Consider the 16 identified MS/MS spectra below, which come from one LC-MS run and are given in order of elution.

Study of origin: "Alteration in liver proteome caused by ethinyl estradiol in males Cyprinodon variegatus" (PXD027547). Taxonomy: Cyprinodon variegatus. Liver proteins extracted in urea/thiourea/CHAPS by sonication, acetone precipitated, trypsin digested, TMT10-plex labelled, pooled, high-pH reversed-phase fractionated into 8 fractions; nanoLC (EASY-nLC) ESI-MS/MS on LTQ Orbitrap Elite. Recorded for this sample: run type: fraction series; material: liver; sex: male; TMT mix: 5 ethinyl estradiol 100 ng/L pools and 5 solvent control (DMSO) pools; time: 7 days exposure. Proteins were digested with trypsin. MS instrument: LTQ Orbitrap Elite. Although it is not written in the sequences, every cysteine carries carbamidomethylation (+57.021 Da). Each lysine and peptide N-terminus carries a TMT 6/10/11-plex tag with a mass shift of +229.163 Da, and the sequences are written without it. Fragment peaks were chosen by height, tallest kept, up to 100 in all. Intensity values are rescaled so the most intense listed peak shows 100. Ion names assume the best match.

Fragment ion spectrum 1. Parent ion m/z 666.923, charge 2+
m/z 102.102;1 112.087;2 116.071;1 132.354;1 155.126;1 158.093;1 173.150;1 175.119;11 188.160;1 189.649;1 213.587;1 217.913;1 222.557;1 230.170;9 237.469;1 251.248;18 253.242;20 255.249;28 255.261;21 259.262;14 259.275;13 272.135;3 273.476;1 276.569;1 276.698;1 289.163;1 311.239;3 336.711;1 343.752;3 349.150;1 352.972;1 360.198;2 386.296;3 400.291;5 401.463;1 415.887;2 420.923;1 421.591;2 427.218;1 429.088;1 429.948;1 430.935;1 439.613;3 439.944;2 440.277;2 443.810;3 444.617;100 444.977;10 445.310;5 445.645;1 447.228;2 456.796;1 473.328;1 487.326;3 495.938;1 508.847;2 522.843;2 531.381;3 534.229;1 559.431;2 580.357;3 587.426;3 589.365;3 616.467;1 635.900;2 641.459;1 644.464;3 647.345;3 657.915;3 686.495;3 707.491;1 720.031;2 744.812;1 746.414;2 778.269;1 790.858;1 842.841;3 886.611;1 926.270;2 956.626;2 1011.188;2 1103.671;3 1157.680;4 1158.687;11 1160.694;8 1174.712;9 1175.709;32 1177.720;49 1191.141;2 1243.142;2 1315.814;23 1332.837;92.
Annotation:
y(1) 175.119
y(2) 289.163
y(3) 360.198
y(4) 447.228
y(6) 647.345
y(7) 746.414
b(1) 587.426
b(2) 686.495
b(4) 886.611
b(4)^2+ 443.810
b(5)^2+ 487.326
b(6)^2+ 522.843
y(1)-NH3 158.093
y(2)-NH3 272.135
a(1) 559.431
precursor-H2O^2+ 657.915
precursor 1332.837
imm. R-NH3 112.087
cleaved tag 230.170
Sequence: KVISSANR [0.90]
Calculated mass: 1331.8291 Da
Matched intensity: 24%
Protein: Large ribosomal subunit protein uL2 (A0A3Q2GL56)
Precursor neutral mass: 1331.831 Da
Stretches of unproven order: I3-S4

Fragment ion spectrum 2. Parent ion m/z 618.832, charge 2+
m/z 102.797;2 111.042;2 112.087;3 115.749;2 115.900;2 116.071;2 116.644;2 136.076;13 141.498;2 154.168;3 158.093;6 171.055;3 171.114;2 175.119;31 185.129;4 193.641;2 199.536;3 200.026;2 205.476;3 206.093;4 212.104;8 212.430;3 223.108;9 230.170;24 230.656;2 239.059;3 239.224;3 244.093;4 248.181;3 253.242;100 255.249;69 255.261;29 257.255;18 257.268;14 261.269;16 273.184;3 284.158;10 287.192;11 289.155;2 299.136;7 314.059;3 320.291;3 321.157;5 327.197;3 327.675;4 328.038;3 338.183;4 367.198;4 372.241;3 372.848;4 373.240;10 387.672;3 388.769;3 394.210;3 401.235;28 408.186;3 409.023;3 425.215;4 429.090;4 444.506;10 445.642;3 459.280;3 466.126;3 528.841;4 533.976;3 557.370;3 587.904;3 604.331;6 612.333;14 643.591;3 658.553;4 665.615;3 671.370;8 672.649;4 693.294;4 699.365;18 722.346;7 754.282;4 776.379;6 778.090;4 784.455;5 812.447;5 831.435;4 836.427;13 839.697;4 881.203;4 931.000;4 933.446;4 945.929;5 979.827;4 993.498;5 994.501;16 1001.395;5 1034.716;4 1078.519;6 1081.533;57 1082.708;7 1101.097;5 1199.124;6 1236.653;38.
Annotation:
y(1) 175.119
y(2) 338.183
y(3) 425.215
y(7) 836.427
b(1) 287.192
b(2) 401.235
b(4) 612.333
b(5) 699.365
b(6) 812.447
y(1)-NH3 158.093
y(2)-NH3 321.157
y(3)-NH3 408.186
y(6)-NH3 722.346
y(8)-NH3 933.446
a(2) 373.240
a(5) 671.370
a(6) 784.455
precursor 1236.653
int. PNS 299.136
imm. R-NH3 112.087
imm. Y 136.076
cleaved tag 230.170
Sequence: GNPNSLSYR [0.99]
Calculated mass: 1235.6461 Da
Matched intensity: 31%
Protein: inorganic diphosphatase (A0A3Q2E7E2)
Precursor neutral mass: 1235.649 Da
Stretches of unproven order: P3-N4

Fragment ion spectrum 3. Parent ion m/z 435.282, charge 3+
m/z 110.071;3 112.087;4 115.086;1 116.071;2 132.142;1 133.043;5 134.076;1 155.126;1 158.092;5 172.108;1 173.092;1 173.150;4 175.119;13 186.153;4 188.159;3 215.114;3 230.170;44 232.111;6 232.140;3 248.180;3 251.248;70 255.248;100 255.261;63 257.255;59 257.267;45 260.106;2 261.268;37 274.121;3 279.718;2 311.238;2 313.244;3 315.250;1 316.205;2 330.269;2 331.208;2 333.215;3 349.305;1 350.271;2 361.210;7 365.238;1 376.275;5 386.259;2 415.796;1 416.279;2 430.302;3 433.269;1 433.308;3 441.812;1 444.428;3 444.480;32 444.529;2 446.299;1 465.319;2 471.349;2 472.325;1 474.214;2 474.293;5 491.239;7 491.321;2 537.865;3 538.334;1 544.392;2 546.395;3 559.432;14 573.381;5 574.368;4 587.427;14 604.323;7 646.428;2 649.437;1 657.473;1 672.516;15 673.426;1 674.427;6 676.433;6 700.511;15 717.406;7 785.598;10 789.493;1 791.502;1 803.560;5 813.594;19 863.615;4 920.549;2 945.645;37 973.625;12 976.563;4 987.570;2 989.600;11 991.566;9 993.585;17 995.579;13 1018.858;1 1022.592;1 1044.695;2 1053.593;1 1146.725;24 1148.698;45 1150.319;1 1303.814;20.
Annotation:
y(1) 175.119
y(2) 232.140
y(3) 331.208
y(4) 491.239
y(5) 604.323
y(6) 717.406
b(1) 587.427
b(2) 700.511
b(3) 813.594
b(4) 973.625
y(1)-NH3 158.092
y(2)-NH3 215.114
y(4)-NH3 474.214
a(1) 559.432
a(2) 672.516
a(3) 785.598
imm. R-NH3 112.087
imm. C(cam) 133.043
cleaved tag 230.170
Sequence: KIICVGR [0.99]
Calculated mass: 1302.8212 Da
Matched intensity: 21%
Protein: Oxaloacetate tautomerase FAHD1, mitochondrial (A0A3Q2DQ84)
Precursor neutral mass: 1302.824 Da
Stretches of unproven order: none

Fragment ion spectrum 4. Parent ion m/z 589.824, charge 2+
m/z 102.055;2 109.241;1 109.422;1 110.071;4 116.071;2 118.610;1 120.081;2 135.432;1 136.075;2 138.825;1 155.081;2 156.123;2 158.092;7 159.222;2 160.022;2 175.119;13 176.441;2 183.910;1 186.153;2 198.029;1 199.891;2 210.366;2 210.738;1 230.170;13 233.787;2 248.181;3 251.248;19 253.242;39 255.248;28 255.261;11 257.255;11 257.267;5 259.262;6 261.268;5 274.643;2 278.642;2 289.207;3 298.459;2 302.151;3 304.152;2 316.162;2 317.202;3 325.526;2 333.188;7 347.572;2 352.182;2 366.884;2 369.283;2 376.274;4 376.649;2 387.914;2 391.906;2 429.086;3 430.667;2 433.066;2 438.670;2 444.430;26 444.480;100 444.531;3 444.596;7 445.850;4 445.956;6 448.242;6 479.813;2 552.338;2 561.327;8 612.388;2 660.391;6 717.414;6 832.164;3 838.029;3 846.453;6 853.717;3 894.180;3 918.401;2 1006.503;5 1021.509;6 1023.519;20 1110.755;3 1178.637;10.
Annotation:
y(1) 175.119
y(3) 333.188
b(1) 317.202
b(2) 448.242
b(3) 561.327
b(4) 660.391
b(5) 717.414
b(6) 846.453
y(1)-NH3 158.092
y(3)-NH3 316.162
a(1) 289.207
precursor 1178.637
imm. E 102.055
cleaved tag 230.170
Sequence: SMIVGESAR [0.90]
Calculated mass: 1177.6328 Da
Matched intensity: 18%
Precursor neutral mass: 1177.633 Da
Stretches of unproven order: S7-A8

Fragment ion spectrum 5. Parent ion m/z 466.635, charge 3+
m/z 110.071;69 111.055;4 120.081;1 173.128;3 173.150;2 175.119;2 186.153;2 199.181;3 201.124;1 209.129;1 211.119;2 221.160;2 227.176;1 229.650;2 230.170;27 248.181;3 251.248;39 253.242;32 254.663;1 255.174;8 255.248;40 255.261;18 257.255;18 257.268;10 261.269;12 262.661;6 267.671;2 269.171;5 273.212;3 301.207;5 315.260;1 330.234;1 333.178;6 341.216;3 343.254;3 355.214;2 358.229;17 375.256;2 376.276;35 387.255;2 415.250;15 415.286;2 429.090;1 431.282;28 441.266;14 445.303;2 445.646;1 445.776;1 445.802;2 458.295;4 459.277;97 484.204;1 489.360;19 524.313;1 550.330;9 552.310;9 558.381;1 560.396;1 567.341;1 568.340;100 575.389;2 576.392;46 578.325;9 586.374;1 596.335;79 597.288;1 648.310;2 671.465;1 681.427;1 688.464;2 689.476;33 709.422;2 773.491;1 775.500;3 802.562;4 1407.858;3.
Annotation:
y(1) 376.276
y(2) 489.360
y(3) 576.392
y(4) 689.476
y(5) 802.562
b(1) 301.207
b(2) 358.229
b(3) 459.277
b(4) 596.335
b(5) 709.422
b(5)^2+ 355.214
y(3)-H2O 558.381
y(4)-H2O 671.465
b(3)-H2O 441.266
b(4)-H2O 578.325
a(1) 273.212
a(2) 330.234
a(3) 431.282
a(4) 568.340
a(5) 681.427
int. LS-CO 173.128
int. IL-CO 199.181
int. LS 201.124
int. IL 227.176
imm. H 110.071
cleaved tag 230.170
Sequence: AGTHILSIK [0.99]
Calculated mass: 1396.8808 Da
Matched intensity: 67%
Precursor neutral mass: 1396.883 Da
Stretches of unproven order: none

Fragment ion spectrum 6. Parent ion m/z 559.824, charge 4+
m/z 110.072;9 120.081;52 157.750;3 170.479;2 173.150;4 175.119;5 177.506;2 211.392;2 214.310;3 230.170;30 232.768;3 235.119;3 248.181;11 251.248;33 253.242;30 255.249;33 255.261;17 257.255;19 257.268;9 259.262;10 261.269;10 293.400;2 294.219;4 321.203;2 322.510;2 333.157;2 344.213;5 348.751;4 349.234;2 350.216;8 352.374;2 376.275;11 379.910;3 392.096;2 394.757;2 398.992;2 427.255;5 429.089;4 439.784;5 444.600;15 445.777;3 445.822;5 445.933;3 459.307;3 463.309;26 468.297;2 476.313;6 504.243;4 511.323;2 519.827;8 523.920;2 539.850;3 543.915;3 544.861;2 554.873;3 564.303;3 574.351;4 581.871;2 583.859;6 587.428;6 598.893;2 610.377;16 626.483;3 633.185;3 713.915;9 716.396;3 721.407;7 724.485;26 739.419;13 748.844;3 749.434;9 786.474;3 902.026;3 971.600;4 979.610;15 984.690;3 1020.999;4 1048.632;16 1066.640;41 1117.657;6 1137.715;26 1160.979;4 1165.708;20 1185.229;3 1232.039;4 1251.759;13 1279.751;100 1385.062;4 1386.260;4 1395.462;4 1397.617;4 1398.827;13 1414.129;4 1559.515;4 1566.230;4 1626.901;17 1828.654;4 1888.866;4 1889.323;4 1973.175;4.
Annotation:
y(1) 376.275
y(2) 463.309
y(3) 610.377
y(4) 739.419
b(1) 587.428
b(1)^2+ 294.219
b(2) 724.485
b(4)^2+ 439.784
b(5) 979.610
b(6) 1066.640
b(7) 1165.708
b(8) 1279.751
b(8)^3+ 427.255
b(9)^2+ 713.915
b(10)^2+ 749.434
b(11) 1626.901
y(4)-H2O 721.407
b(6)-H2O 1048.632
b(7)-H2O^2+ 574.351
a(7) 1137.715
a(8) 1251.759
int. HP 235.119
int. NFA 333.157
imm. H 110.072
imm. F 120.081
cleaved tag 230.170
Sequence: KHPGTSVNFAEFSK [0.99]
Calculated mass: 2235.2620 Da
Matched intensity: 54%
Protein: High mobility group protein B2 (A0A3Q2DWK4)
Precursor neutral mass: 2235.267 Da
Stretches of unproven order: P3-G4

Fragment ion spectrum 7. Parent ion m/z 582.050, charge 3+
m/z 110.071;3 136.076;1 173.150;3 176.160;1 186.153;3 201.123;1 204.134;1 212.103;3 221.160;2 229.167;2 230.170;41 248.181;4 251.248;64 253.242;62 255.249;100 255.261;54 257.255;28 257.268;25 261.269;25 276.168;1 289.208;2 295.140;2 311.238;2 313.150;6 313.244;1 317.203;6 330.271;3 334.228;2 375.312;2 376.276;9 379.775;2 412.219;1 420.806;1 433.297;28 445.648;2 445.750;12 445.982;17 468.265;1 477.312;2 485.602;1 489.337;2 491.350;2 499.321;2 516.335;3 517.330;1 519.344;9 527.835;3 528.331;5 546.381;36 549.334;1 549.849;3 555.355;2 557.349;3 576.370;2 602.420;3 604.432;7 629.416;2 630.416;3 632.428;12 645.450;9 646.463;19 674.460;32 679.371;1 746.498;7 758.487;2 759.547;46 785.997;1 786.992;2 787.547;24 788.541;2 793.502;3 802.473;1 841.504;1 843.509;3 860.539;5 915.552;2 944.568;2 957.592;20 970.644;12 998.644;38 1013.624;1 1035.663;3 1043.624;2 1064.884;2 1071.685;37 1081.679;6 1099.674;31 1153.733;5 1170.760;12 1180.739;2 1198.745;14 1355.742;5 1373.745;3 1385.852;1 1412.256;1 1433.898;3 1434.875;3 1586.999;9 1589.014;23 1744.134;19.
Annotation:
y(1) 376.276
y(2) 433.297
y(3) 546.381
y(4) 645.450
y(5) 746.498
y(6) 860.539
y(7) 957.592
b(1) 317.203
b(2) 674.460
b(3) 787.547
b(5) 998.644
b(7) 1198.745
y(6)-NH3 843.509
b(6)-H2O 1081.679
b(7)-H2O 1180.739
a(1) 289.208
a(2) 646.463
a(3) 759.547
a(5) 970.644
a(7) 1170.760
precursor-NH3^3+ 576.370
precursor 1744.134
int. PNT-H2O 295.140
int. PNT 313.150
int. PNTV 412.219
cleaved tag 230.170
Sequence: SKLPNTVLGK [0.99]
Calculated mass: 1743.1227 Da
Matched intensity: 38%
Precursor neutral mass: 1743.128 Da
Stretches of unproven order: none

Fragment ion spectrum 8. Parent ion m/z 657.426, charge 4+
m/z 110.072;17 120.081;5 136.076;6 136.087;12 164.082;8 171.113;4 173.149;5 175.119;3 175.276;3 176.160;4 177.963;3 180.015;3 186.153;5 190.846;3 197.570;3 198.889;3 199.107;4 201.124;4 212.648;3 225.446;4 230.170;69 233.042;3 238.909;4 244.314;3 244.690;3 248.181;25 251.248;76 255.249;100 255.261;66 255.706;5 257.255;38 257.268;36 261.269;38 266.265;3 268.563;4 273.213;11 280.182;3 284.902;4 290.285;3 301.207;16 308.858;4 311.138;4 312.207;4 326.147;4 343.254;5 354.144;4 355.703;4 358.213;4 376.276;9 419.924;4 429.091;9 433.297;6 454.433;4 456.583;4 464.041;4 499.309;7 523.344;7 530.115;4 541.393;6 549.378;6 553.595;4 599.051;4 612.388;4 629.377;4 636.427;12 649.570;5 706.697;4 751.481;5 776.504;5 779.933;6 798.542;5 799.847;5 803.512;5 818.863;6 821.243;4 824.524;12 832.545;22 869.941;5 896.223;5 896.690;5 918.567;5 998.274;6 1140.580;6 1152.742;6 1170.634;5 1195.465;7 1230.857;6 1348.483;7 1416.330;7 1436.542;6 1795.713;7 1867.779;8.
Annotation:
y(1) 376.276
y(2) 523.344
y(3) 636.427
y(5) 832.545
y(9)^2+ 751.481
b(1) 301.207
b(3) 499.309
b(4) 612.388
b(11)^3+ 599.051
a(1) 273.213
imm. F 120.081
cleaved tag 230.170
Sequence: APTIVGKPTNKPVLFK [0.90]
Calculated mass: 2625.6757 Da
Matched intensity: 19%
Protein: Dolichyl-diphosphooligosaccharide--protein glycosyltransferase 48 kDa subunit (A0A3Q2FLN6)
Precursor neutral mass: 2625.675 Da
Stretches of unproven order: P2-T3, V5-K7, P8-K11, P12-V13

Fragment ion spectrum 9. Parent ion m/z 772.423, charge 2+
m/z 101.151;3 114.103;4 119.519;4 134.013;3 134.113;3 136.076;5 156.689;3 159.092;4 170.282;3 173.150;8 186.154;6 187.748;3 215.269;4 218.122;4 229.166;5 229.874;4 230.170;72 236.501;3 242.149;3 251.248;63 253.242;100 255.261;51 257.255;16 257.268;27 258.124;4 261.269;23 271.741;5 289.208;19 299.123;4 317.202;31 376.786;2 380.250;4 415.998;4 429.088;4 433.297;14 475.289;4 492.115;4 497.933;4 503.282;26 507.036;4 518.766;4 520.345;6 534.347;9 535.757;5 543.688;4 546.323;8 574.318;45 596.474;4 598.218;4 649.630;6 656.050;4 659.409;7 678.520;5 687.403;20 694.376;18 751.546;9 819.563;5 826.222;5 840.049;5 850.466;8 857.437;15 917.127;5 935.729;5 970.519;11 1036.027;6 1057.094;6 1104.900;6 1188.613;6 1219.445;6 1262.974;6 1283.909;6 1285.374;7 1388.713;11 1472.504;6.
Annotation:
y(2) 433.297
y(3) 534.347
y(4) 694.376
y(5) 857.437
y(6) 970.519
b(1) 317.202
b(2) 503.282
b(3) 574.318
b(4) 687.403
b(5) 850.466
a(1) 289.208
a(2) 475.289
a(3) 546.323
a(4) 659.409
imm. Y 136.076
imm. W 159.092
cleaved tag 230.170
Sequence: SWALYCTGK [0.99]
Calculated mass: 1542.8270 Da
Matched intensity: 38%
Protein: Sepiapterin reductase (A0A3Q2CKN0)
Precursor neutral mass: 1542.831 Da
Stretches of unproven order: G8-K9

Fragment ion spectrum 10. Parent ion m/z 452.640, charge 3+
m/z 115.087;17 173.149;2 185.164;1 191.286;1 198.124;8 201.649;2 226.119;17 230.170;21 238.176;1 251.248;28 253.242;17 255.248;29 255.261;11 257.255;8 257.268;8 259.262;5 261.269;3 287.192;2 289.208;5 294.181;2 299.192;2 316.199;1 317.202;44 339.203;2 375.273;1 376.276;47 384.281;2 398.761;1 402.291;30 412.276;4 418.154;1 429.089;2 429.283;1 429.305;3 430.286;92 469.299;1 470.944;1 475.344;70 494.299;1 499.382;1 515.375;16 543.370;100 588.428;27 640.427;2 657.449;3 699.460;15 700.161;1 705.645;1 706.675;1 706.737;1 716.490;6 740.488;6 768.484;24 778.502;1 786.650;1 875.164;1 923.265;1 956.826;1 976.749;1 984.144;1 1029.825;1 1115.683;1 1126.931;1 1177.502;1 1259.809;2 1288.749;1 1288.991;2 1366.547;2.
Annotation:
y(1) 376.276
y(2) 475.344
y(2)^2+ 238.176
y(3) 588.428
y(4) 716.490
b(1) 317.202
b(2) 430.286
b(3) 543.370
b(4) 640.427
b(5) 768.484
y(4)-NH3 699.460
y(5)-NH3^2+ 398.761
b(2)-H2O 412.276
a(1) 289.208
a(2) 402.291
a(3) 515.375
a(5) 740.488
int. PQ-CO 198.124
int. PQ 226.119
int. IPQ 339.203
cleaved tag 230.170
Sequence: SIIPQIVK [0.99]
Calculated mass: 1354.8954 Da
Matched intensity: 75%
Protein: L-lactate dehydrogenase (A0A3Q2GQM8)
Precursor neutral mass: 1354.898 Da
Stretches of unproven order: none

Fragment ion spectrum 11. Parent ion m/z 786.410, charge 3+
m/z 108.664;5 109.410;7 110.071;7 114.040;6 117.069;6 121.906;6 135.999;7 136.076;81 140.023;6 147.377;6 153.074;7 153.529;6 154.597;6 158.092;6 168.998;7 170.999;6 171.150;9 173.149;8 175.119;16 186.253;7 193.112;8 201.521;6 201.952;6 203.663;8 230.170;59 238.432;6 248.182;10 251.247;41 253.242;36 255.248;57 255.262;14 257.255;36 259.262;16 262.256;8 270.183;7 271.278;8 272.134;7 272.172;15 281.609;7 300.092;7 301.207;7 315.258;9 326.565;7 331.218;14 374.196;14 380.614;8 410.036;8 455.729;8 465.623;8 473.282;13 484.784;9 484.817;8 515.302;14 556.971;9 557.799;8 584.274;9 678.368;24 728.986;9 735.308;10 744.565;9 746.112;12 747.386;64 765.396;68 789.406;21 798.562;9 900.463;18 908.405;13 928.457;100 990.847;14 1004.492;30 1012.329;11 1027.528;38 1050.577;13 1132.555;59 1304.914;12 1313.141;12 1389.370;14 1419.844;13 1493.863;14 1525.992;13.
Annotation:
y(1) 175.119
y(4) 473.282
y(7) 789.406
y(10) 1004.492
y(12) 1132.555
b(1) 331.218
b(3) 515.302
b(4) 678.368
b(5) 765.396
b(6) 928.457
b(7) 1027.528
y(1)-NH3 158.092
y(2)-NH3 272.134
b(5)-H2O 747.386
a(6) 900.463
imm. Y 136.076
cleaved tag 230.170
Sequence: TPSYSYVVVGAGSAGCVLANR [0.99]
Calculated mass: 2356.2048 Da
Matched intensity: 47%
Precursor neutral mass: 2356.208 Da
Stretches of unproven order: P2-S3, G10-A11, G12-A14, G15-V17, L18-N20

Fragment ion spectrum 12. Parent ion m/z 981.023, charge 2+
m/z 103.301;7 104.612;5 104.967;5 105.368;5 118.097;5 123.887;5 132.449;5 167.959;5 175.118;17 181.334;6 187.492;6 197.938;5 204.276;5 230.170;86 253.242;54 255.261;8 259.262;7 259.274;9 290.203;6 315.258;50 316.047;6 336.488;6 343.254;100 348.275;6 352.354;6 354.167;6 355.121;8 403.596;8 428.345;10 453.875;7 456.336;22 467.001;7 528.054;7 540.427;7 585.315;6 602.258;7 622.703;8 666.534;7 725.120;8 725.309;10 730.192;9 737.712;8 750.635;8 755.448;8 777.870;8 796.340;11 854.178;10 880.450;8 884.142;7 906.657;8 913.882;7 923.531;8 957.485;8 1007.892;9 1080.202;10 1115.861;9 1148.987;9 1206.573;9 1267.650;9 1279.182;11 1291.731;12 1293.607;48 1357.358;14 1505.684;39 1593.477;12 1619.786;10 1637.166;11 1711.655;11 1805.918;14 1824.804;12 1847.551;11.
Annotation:
y(1) 175.118
y(10) 1206.573
y(11) 1293.607
y(13) 1505.684
b(1) 343.254
b(2) 456.336
b(5) 755.448
b(7) 923.531
a(1) 315.258
a(2) 428.345
cleaved tag 230.170
Sequence: LIPDSPAEQALMYQR [0.90]
Calculated mass: 1960.0291 Da
Matched intensity: 43%
Protein: Glutathione S-transferase rho (A0A3Q2E7S7)
Precursor neutral mass: 1960.031 Da
Stretches of unproven order: P3-D4, P6-A7, E8-Q14

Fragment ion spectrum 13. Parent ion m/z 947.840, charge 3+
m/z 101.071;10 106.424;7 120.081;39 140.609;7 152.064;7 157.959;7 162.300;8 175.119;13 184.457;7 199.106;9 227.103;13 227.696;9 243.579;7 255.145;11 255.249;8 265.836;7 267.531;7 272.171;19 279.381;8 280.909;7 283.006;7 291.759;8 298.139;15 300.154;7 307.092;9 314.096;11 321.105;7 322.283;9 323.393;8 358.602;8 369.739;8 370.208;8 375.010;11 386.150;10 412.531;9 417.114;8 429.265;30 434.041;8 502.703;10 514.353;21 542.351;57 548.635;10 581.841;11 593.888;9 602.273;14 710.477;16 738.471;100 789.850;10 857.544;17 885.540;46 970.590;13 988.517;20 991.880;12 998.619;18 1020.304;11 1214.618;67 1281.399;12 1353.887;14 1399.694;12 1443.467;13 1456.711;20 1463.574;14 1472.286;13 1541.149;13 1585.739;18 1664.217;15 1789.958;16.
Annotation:
y(1) 175.119
y(2) 272.171
y(9) 988.517
y(11) 1214.618
y(13) 1456.711
b(2) 429.265
b(3) 542.351
b(5) 738.471
b(6) 885.540
b(7) 998.619
y(2)-NH3 255.145
a(3) 514.353
a(5) 710.477
a(6) 857.544
int. PE-CO 199.106
int. PE 227.103
int. PEA 298.139
int. LQQ 370.208
imm. Q 101.071
imm. F 120.081
Sequence: AQLPVFLQQMQNPEALSVMTNPR [0.90]
Calculated mass: 2840.4880 Da
Matched intensity: 54%
Protein: Ubiquilin-4 (A0A3Q2FMT7)
Precursor neutral mass: 2840.498 Da
Stretches of unproven order: A1-Q2, P4-V5, Q8-M10, Q11-N12, P13-E14, A15-N21

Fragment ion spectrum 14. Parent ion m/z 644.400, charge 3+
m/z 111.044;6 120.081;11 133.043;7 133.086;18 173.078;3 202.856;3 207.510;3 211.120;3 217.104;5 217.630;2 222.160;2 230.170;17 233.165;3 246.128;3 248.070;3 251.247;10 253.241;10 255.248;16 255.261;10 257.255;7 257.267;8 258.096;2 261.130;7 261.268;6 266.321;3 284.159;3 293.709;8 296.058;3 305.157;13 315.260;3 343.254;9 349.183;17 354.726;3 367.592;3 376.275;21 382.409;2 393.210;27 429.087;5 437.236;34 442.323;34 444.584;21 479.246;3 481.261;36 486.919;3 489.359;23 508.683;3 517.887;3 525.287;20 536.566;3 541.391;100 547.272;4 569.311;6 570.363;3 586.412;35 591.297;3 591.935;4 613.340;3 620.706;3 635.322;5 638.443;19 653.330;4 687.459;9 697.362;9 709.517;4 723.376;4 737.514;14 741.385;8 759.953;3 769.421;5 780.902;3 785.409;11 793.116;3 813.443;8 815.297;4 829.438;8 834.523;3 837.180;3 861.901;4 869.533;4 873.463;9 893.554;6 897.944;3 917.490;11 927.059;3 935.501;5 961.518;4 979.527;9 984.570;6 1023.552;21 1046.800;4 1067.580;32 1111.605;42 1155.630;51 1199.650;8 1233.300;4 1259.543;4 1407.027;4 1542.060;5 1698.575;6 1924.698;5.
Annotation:
y(1) 376.275
y(2) 489.359
y(3) 586.412
y(3)^2+ 293.709
y(4) 687.459
y(5) 834.523
b(1) 343.254
b(2) 442.323
b(3) 541.391
b(4) 638.443
b(5) 737.514
b(7) 984.570
a(1) 315.260
a(5) 709.517
int. PVS 284.159
imm. F 120.081
imm. C(cam) 133.043
cleaved tag 230.170
Sequence: LVVPVSCLFTPLK [0.99]
Calculated mass: 1930.1731 Da
Matched intensity: 32%
Protein: Protein transport protein SEC23 (A0A3Q2GNZ3)
Precursor neutral mass: 1930.178 Da
Stretches of unproven order: S6-C7

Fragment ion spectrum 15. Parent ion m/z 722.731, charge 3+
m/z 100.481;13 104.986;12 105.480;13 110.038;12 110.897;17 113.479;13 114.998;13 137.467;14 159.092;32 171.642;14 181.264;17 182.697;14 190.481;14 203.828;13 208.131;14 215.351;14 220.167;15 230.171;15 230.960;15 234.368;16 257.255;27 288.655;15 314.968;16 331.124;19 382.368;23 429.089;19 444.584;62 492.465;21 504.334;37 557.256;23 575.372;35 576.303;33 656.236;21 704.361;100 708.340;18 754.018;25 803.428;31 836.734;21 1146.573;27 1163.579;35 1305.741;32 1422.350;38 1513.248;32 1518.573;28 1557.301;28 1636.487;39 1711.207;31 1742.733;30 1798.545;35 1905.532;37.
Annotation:
y(2) 504.334
y(3) 575.372
b(3) 576.303
b(4) 704.361
b(5) 803.428
imm. W 159.092
cleaved tag 230.171
Sequence: NMTQVVQDFLWAQK [0.90]
Calculated mass: 2165.1709 Da
Matched intensity: 23%
Protein: Peptidyl arginine deiminase, type II (A0A3Q2GPP6)
Precursor neutral mass: 2165.171 Da
Stretches of unproven order: N1-T3, V6-W11, Q13-K14

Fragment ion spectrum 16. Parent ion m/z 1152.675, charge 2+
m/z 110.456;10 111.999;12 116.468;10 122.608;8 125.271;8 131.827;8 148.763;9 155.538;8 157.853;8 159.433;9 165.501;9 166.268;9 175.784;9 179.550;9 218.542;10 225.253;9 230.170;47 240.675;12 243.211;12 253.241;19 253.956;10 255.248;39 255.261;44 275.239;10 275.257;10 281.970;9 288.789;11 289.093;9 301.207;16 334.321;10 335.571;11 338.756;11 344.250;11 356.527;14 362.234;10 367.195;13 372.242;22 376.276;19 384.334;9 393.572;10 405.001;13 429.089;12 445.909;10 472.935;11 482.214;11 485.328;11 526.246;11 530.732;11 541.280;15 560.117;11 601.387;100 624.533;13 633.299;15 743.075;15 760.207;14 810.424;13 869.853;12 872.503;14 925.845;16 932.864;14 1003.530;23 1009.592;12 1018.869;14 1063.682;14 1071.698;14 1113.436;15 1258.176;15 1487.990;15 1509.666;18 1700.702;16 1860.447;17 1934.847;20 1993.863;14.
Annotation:
y(1) 376.276
y(3) 601.387
b(1) 301.207
b(2) 372.242
b(3) 485.328
b(8) 872.503
a(2) 344.250
cleaved tag 230.170
Sequence: AALAGGTTMILDFVIPQK [0.90]
Calculated mass: 2303.3329 Da
Matched intensity: 22%
Protein: Dihydropyrimidinase (A0A3Q2CQB2)
Precursor neutral mass: 2303.335 Da
Stretches of unproven order: A4-T8, M9-I15, P16-Q17